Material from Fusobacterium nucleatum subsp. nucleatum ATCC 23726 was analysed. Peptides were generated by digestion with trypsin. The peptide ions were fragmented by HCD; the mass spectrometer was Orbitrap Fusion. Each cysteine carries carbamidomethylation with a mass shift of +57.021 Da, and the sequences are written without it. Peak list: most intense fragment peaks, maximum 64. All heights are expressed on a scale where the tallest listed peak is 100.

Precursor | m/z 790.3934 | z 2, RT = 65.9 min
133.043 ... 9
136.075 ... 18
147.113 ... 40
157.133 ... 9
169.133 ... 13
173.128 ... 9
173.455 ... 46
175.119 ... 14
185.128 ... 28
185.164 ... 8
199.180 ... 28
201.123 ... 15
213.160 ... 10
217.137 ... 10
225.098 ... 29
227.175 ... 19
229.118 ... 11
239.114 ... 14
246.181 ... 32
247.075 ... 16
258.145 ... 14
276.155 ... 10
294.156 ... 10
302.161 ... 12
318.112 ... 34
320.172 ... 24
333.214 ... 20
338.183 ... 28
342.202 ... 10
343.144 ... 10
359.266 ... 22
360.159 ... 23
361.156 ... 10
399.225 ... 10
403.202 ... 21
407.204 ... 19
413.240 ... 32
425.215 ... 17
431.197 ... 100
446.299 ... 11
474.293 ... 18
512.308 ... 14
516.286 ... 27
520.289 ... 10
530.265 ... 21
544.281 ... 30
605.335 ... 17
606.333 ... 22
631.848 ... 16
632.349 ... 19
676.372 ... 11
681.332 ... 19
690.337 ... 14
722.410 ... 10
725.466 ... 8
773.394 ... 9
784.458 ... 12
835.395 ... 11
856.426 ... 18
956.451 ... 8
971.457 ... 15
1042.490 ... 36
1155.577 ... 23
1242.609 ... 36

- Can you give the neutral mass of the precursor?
  1578.772 Da = 2 × (m/z − 1.00728).

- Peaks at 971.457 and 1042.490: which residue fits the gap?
  It works out to 71.033, which fits alanine (A) (residue mass 71.037).

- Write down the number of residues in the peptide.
  Length: 14 residues.

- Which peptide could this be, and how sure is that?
  - VTHSIADSYCLSVK (99%)

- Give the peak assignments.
  - 133.043: C(cam) immonium
- 136.075: Y immonium
- 147.113: y(1)+
- 173.128: a(2)+
- 201.123: b(2)+
- 246.181: y(2)+
- 320.172: b(3)-H2O+
- 333.214: y(3)+
- 338.183: b(3)+
- 343.144: int(CLS-H2O)
- 361.156: int(CLS)
- 407.204: b(4)-H2O+
- 425.215: b(4)+
- 446.299: y(4)+
- 520.289: b(5)-H2O+
- 606.333: y(5)+
- 681.332: y(12)-H2O++
- 690.337: y(12)++
- 856.426: y(7)+
- 956.451: b(9)-H2O+
- 971.457: y(8)+
- 1042.490: y(9)+
- 1155.577: y(10)+
- 1242.609: y(11)+

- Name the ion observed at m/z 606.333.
  m/z 606.333 is identified as y(5)+, representing the last 5 residues (CLSVK), charge 1+.

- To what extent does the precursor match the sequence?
  Calculation gives m/z 790.3929, hence an error of +0.7 ppm.

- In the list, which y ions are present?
  y1, y2, y3, y4, y5, y7, y8, y9, y10, y11 and y12.